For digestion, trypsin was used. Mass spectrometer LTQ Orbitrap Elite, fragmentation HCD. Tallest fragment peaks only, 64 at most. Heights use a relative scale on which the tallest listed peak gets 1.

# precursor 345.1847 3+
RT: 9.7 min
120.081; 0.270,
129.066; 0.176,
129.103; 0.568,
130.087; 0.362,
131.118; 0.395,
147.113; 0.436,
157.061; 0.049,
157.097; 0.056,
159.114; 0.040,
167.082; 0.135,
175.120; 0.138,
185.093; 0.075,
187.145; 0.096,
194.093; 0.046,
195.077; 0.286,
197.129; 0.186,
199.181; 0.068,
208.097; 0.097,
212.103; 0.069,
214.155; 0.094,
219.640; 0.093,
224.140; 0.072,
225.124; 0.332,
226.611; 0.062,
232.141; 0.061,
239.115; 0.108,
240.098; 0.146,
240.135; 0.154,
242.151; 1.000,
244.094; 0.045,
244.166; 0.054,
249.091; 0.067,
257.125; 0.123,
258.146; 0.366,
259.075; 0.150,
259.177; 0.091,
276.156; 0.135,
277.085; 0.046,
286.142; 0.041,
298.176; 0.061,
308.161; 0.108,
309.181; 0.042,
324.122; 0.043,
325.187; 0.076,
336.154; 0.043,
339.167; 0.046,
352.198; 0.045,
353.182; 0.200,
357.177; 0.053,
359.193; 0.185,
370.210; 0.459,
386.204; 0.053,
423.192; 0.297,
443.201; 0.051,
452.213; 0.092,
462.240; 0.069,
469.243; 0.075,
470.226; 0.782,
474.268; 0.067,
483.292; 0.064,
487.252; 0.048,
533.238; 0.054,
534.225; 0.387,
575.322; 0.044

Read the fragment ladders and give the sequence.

The precursor appears at m/z 345.1847 with charge 3+; its neutral mass is 1032.532 Da.

y ladder, read from the C-terminal end, beginning with water plus a proton (19.018):
y1 147.113: +128.095 = K
y2 276.156: +129.043 = E
y3 423.192: +147.036 = M(+15.99)
Remaining mass between the last y ion and MH+: 610.35 = a stretch that the mass alone does not identify

b series, N-terminal end first, starting from the mass of a proton (1.007):
b2 242.151: +241.144 = a gap, perhaps L/I + Q
b3 370.210: +128.059 = Q
b4 483.292: +113.082 = L/I

Between the cleavages of b 483.292 and y 423.192, by the precursor mass: 128.06 = Q

These singly charged ions give only part of the sequence: (241.144 Da)QLQM[Oxidation]EK. I and L are not distinguished.

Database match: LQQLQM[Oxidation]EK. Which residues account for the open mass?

241.144 Da is LQ, whose residues add up to 241.143.
Total: 1032.527 Da calculated, 1032.532 Da from the precursor.

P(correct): 99%
Fragment ions: 147.113 y1, 276.156 y2, 423.192 y3, 242.151 b2, 370.210 b3, 483.292 b4, 129.103 y1-H2O, 130.087 y1-NH3, 258.146 y2-H2O, 359.193 y3-CH4SO, 487.252 y4-CH4SO, 533.238 y4-H2O, 534.225 y4-NH3, 452.213 y7-NH3++, 224.140 b2-H2O, 225.124 b2-NH3, 352.198 b3-H2O, 353.182 b3-NH3, 214.155 a2, 249.091 internal-M[Oxidation]E-CO, 257.125 internal-QQ, 259.075 internal-M[Oxidation]E-H2O, 277.085 internal-M[Oxidation]E